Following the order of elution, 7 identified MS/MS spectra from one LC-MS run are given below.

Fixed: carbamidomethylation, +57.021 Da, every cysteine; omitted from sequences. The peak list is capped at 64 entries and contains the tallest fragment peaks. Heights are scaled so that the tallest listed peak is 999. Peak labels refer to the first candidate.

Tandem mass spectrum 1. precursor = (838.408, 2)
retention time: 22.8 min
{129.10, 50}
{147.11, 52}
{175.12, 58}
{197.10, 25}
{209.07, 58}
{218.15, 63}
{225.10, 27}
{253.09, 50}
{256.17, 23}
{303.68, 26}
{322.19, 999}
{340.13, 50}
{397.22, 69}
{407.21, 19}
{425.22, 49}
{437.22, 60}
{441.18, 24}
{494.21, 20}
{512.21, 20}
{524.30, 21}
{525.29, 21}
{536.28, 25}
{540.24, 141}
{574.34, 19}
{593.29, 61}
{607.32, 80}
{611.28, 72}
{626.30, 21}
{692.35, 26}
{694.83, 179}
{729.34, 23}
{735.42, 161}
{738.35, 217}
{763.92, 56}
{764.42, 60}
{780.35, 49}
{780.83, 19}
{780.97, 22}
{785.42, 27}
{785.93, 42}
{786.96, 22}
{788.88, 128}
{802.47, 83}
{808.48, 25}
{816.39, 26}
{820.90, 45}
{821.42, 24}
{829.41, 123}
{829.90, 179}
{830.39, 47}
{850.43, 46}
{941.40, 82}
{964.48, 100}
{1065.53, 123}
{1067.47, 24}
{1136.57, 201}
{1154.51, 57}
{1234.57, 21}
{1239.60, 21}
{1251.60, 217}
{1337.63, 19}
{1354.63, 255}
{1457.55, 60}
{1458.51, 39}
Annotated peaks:
175.12: y1 +R
322.19: y2 +F
437.22: y3 +D
536.28: y4 +V
607.32: y5 +A
735.42: y6 +K
850.43: y7 +D
964.48: y8 +N
1065.53: y9 +T
1136.57: y10 +A
1251.60: y11 +D
626.30: y11++
694.83: y12++ +H
738.35: y13++ +S
788.88: y14++ +T
425.22: b4
540.24: b5 +D
611.28: b6 +A
941.40: b9 +TND
1239.60: b12 +KAV
1354.63: b13 +D
1234.57: y11-NH3
729.34: y13-H2O++
780.35: y14-NH3++
407.21: b4-H2O
397.22: a4
829.41: p-H2O++
829.90: p-NH3++
197.10: internal-SH-CO
225.10: internal-SH
253.09: internal-HD
340.13: internal-SHD
441.18: internal-TSHD
Possible identities: {"VTSHDATNDKAVDFR": 0.99}
Mods: none
Calculated mass: 1674.7962 Da
Backbone bonds with an ion: 14 of 14
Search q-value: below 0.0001
Neutral mass: 1674.801 Da

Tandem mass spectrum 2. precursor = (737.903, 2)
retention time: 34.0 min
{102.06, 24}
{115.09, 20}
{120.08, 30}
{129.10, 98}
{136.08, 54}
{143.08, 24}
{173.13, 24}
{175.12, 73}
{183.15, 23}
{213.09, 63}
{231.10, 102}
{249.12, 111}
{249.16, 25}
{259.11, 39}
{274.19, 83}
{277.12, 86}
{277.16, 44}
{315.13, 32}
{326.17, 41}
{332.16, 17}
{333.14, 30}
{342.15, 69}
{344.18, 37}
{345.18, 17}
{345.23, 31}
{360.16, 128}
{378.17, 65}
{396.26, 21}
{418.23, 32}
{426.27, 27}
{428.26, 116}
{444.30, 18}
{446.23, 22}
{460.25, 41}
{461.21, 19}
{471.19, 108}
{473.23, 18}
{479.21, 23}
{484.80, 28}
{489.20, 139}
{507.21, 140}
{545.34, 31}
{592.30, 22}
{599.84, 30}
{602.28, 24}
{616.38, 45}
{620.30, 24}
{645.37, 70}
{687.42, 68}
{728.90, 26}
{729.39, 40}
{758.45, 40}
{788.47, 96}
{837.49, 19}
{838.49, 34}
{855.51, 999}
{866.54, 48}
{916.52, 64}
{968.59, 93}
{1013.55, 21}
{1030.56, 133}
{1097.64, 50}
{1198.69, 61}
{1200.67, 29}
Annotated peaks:
175.12: y1 +R
274.19: y2 +V
460.25: y4 +GE
645.37: y6 +GK
758.45: y7 +L
855.51: y8 +P
428.26: y8++
968.59: y9 +I
484.80: y9++
1097.64: y10 +E
1198.69: y11 +T
599.84: y11++
277.12: b2 +EF
378.17: b3 +T
507.21: b4 +E
620.30: b5 +I
837.49: y8-H2O
838.49: y8-NH3
259.11: b2-H2O
360.16: b3-H2O
489.20: b4-H2O
602.28: b5-H2O
592.30: b11-H2O++
102.06: a1
249.12: a2
479.21: a4
728.90: p-H2O++
729.39: p-NH3++
213.09: internal-TE-H2O
231.10: internal-TE
326.17: internal-TEI-H2O
344.18: internal-TEI
396.26: internal-PLGK
120.08: F immonium
Possible identities: {"EFTEIPLGKGEVR": 0.99}
Mods: none
Calculated mass: 1473.7827 Da
Backbone bonds with an ion: 9 of 12
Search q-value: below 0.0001
Neutral mass: 1473.791 Da
Apparently also in the isolation window: TSSGINQTAATVGLR (2+, m/z 738.39): b4 333.14, y3 345.23, y4 444.30, b5 446.23, y5 545.34, y6 616.38, y7 687.42, y8 788.47, y9 916.52, y10 1030.56, y12 1200.67

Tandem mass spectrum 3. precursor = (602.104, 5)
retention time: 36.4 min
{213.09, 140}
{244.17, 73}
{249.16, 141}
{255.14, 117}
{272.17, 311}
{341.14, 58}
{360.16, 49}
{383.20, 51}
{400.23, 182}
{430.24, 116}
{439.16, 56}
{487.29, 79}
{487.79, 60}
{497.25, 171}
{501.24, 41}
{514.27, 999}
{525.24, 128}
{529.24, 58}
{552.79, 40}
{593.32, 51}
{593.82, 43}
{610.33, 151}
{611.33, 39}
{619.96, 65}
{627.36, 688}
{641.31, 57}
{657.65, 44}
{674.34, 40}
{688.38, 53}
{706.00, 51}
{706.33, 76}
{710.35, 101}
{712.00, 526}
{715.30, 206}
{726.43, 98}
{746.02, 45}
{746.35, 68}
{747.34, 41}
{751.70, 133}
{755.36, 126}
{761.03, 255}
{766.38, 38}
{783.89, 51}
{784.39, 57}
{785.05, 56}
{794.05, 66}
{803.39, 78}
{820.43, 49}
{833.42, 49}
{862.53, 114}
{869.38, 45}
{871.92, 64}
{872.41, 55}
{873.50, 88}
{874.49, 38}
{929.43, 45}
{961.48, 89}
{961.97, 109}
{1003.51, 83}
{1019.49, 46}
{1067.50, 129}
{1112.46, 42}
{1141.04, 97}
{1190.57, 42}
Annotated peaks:
272.17: y2 +PR
400.23: y3 +Q
514.27: y4 +N
627.36: y5 +L
726.43: y6 +V
873.50: y7 +F
529.24: b4
715.30: b6 +GE
869.38: b8 +PG
1112.46: b10 +QD
641.31: b17+++
1067.50: b19++ +PD
712.00: b19+++
1141.04: b20++ +F
761.03: b20+++
1190.57: b21++ +V
794.05: b21+++
255.14: y2-NH3
383.20: y3-NH3
497.25: y4-NH3
610.33: y5-NH3
249.16: a2
501.24: a4
213.09: internal-PD
341.14: internal-GEPG
360.16: internal-PDF
439.16: internal-DHGE
Possible identities: {"YLDHGEPGQDNSKRPLNPDFVLNQPR": 0.90}
Mods: none
Calculated mass: 3005.4744 Da
Backbone bonds with an ion: 11 of 25
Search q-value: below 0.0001
Neutral mass: 3005.484 Da

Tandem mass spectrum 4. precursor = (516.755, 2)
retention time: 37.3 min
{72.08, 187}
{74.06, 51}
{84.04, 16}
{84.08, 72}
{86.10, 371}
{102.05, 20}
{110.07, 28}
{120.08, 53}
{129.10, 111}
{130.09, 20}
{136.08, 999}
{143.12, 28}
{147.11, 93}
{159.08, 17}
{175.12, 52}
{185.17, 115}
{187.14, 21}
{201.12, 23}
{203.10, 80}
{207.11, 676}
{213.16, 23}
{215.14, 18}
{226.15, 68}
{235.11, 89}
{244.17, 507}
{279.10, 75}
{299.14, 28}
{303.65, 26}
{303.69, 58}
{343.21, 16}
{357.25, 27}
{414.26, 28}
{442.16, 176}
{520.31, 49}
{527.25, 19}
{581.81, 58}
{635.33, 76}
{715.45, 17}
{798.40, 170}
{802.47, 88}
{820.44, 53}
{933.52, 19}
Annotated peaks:
147.11: y1 +K
244.17: y2 +P
357.25: y3 +L
520.31: y4 +Y
635.33: y5 +D
798.40: y6 +Y
235.11: b2 +AY
129.10: y1-H2O
130.09: y1-NH3
226.15: y2-H2O
207.11: a2
279.10: internal-YD
442.16: internal-YYD
84.08: K-NH3 immonium
86.10: L/I immonium
136.08: Y immonium
Possible identities: {"AYYDYLPK": 0.99}
Mods: none
Calculated mass: 1031.4964 Da
Backbone bonds with an ion: 6 of 7
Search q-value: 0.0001
Neutral mass: 1031.495 Da

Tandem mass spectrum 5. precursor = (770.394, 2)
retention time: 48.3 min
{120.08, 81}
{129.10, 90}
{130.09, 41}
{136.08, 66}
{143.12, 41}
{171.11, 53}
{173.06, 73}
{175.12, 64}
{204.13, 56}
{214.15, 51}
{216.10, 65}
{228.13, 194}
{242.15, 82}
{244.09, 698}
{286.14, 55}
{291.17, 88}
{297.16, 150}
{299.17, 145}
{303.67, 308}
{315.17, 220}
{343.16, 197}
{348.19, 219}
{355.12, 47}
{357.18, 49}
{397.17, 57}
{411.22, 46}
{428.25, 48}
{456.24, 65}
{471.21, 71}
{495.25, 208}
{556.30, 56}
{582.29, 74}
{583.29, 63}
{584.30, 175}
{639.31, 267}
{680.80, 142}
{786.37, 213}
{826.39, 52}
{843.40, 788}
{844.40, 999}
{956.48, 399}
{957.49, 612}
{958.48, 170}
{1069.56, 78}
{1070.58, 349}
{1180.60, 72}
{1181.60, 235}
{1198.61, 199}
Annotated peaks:
204.13: y2 +GK
291.17: y3 +S
348.19: y4 +G
495.25: y5 +F
582.29: y6 +S
639.31: y7 +G
786.37: y8 +F
843.40: y9 +G
956.48: y10 +I
1069.56: y11 +L
173.06: b2 +GD
244.09: b3 +A
343.16: b4 +V
471.21: b5 +Q
584.30: b6 +L
129.10: y1-H2O
130.09: y1-NH3
1180.60: y12-NH3
216.10: a3
315.17: a4
143.12: internal-AV-CO
171.11: internal-AV
214.15: internal-QL-CO
228.13: internal-VQ
242.15: internal-QL
286.14: internal-DAV
299.17: internal-AVQ
120.08: F immonium
Possible identities: {"GDAVQLIGFGSFGSGK": 0.99}
Mods: none
Calculated mass: 1538.7729 Da
Backbone bonds with an ion: 13 of 15
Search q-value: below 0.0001
Neutral mass: 1538.773 Da

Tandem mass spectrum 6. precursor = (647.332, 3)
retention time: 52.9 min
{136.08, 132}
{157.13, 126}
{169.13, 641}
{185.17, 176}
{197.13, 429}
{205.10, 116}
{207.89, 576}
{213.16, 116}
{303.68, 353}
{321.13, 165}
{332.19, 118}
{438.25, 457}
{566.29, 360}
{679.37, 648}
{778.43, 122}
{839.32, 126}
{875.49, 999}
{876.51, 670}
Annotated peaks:
332.19: y3 +NAK
566.29: y5 +SF
679.37: y6 +I
778.43: y7 +V
875.49: y8 +P
438.25: y8++
839.32: b7
169.13: internal-PV-CO
185.17: internal-VI-CO
197.13: internal-PV
213.16: internal-VI
Possible identities: {"MFSNTEELLPVISFNAK": 0.90}
Mods: none
Calculated mass: 1938.9761 Da
Backbone bonds with an ion: 6 of 16
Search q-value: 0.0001
Neutral mass: 1938.974 Da

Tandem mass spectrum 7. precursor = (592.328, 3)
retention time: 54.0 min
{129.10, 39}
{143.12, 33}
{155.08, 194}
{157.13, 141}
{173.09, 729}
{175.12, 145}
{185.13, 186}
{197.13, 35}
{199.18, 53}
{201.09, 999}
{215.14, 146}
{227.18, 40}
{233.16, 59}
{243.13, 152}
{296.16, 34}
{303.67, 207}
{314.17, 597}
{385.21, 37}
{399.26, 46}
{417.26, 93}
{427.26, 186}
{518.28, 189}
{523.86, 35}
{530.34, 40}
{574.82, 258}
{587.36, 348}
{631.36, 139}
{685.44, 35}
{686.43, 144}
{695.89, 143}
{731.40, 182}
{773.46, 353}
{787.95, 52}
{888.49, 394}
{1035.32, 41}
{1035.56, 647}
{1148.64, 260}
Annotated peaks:
175.12: y1 +R
417.26: y3 +NK
530.34: y4 +L
587.36: y5 +G
686.43: y6 +V
773.46: y7 +S
888.49: y8 +D
1035.56: y9 +F
518.28: y9++
1148.64: y10 +L
574.82: y10++
631.36: y11++ +L
695.89: y12++ +E
731.40: y13++ +A
787.95: y14++ +L
201.09: b2 +AE
314.17: b3 +L
385.21: b4 +A
296.16: b3-H2O
173.09: a2
157.13: internal-LA-CO
185.13: internal-LA
199.18: internal-LL-CO
215.14: internal-EL-CO
227.18: internal-LL
243.13: internal-EL
427.26: internal-LAEL
Possible identities: {"AELAELLFDSVGLNKR": 0.99}
Mods: none
Calculated mass: 1773.9625 Da
Backbone bonds with an ion: 13 of 15
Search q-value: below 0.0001
Neutral mass: 1773.962 Da

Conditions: Sample source (organism): Burkholderia sp. H5.7(2011). Recorded for this sample: strain: SRS-46; genome: SAMN08567954; material: cells; treatment: untreated (no uranium); dose: 0 µM uranium; time: 1 day; medium: 4 M medium with 0.04% yeast extract. Digestion protease: trypsin. The experiment used Q Exactive as its mass spectrometer.